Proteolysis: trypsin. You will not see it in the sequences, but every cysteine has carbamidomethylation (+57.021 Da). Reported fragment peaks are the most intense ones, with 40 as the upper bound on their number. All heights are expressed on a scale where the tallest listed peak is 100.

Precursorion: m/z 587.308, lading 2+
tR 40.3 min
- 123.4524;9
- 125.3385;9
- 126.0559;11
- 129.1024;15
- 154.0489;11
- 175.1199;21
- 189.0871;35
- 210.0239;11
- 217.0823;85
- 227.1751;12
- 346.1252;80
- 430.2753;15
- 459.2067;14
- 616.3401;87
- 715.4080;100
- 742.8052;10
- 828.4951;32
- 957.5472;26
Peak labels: [(175.12, "y1"), (189.09, "a2"), (217.08, "b2"), (346.13, "b3"), (430.28, "y4"), (459.21, "b4"), (616.34, "y6"), (715.41, "y7"), (828.50, "y8"), (957.55, "y9")]
ID: SEEIVGEAIAR
Match confidence: 0.99
Modified residues: none
Monoisotopic mass: 1172.6037 Da
Observed mass: 1172.601 Da
Stretches of unproven order: S1-E2, G6-E7, A8-A10